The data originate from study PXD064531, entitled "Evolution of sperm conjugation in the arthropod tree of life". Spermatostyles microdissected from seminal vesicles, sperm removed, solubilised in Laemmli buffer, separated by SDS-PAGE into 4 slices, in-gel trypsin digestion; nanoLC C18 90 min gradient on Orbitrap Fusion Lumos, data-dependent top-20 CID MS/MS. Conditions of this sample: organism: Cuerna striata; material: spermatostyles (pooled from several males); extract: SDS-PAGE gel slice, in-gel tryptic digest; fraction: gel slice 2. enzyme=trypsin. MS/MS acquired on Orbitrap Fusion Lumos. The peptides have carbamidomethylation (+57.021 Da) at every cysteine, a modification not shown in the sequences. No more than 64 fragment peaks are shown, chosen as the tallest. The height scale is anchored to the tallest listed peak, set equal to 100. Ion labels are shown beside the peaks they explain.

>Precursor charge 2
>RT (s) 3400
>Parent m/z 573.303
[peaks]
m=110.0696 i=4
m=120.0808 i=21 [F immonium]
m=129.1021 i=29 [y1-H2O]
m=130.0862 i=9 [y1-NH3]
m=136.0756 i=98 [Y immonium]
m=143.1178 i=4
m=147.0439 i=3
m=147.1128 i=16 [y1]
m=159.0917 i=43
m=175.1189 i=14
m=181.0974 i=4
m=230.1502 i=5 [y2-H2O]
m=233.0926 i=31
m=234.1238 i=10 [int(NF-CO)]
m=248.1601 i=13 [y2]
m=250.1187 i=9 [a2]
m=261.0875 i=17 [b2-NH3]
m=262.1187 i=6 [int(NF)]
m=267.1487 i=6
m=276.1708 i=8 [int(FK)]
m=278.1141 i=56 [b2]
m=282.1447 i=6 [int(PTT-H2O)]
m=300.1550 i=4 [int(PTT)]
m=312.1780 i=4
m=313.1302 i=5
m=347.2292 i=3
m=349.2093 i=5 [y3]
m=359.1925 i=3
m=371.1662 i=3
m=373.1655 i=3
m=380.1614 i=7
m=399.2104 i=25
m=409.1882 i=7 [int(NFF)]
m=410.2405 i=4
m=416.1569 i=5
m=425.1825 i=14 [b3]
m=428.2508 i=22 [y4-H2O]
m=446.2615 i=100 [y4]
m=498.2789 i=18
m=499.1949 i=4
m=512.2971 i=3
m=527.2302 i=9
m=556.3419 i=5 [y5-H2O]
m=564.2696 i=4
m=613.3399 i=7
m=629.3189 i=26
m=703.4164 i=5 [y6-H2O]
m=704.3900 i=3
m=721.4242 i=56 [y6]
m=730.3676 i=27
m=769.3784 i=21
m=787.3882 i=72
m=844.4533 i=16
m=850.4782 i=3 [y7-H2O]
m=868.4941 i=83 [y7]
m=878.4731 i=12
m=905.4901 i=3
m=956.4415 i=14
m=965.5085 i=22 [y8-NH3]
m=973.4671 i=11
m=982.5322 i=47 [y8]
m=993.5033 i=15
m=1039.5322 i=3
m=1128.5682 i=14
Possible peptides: {"YNFFKPTTK": 0.99}
Elemental formula: C56H80N12O14 | Calculated mass: 1144.5917 Da | Intensity explained: 60% | From protein: NADH dehydrogenase [ubiquinone] 1 beta subcomplex subunit 4 (g.10680, A0A1B6GEJ4) | Position in protein: 59-67 | Neutral mass: 1144.591 Da